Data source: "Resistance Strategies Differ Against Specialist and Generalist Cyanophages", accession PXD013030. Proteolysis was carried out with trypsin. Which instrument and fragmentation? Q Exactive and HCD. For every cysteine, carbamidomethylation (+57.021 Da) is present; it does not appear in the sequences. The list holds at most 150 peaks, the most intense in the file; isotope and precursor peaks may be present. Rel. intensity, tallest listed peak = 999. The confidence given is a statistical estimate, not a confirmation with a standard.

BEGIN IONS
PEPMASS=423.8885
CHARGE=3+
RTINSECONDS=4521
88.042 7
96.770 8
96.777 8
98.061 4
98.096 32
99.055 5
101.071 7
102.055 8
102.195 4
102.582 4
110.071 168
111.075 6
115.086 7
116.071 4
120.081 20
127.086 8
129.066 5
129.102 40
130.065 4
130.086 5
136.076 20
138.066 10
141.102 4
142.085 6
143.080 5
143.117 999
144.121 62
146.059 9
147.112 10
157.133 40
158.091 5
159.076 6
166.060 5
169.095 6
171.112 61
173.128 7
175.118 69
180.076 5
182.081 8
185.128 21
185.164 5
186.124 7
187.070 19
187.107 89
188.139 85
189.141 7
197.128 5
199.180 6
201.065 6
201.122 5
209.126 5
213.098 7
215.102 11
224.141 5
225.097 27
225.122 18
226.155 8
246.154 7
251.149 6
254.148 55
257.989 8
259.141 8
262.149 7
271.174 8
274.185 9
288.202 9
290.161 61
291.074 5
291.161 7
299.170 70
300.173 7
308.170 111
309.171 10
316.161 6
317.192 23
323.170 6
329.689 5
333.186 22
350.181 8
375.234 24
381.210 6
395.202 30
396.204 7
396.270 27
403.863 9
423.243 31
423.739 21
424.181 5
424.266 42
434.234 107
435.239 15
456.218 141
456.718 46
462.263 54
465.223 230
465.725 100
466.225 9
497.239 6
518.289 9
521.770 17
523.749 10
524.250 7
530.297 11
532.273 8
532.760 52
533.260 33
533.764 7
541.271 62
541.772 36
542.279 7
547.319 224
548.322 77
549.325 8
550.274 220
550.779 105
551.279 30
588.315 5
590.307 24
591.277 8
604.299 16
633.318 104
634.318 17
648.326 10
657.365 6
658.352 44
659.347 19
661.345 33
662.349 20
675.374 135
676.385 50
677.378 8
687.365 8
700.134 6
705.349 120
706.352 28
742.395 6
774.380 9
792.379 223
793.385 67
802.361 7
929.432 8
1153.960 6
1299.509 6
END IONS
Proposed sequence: GIGLHSGGESTVR (firm)
PTMs: none
Calculated mass: 1268.6473 Da
Matched intensity: 60%
Backbone bonds with an ion: 10 of 12
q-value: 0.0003
Observed mass: 1268.644 Da
Order not shown by the fragments: G1-I2, G8-E9
Peaks accounted for: 175.118 is y1; 274.185 is y2; 375.234 is y3; 462.263 is y4; 648.326 is y6; 705.349 is y7; 792.379 is y8; 929.432 is y9; 465.223 is y9++; 521.770 is y10++; 550.274 is y11++; 171.112 is b2; 158.091 is y1-NH3; 774.380 is y8-H2O; 456.218 is y9-H2O++; 541.271 is y11-H2O++; 661.345 is b8-H2O; 143.117 is a2; 159.076 is int. GE-CO; 173.128 is int. TV-CO; 187.070 is int. GE; 201.122 is int. TV; 225.097 is int. HS; 251.149 is int. LH; 308.170 is int. GLH; 395.202 is int. GLHS; 102.055 is immonium E; 110.071 is immonium H; 111.075 is immonium H iso1; 144.121 is a2 iso1; 309.171 is int. GLH iso1; 396.204 is int. GLHS iso1; 456.718 is y9-H2O++ iso1; 465.725 is y9++ iso1; 466.225 is y9++ iso2; 541.772 is y11-H2O++ iso1; 550.779 is y11++ iso1; 551.279 is y11++ iso2; 662.349 is b8-H2O iso1; 706.352 is y7 iso1; 793.385 is y8 iso1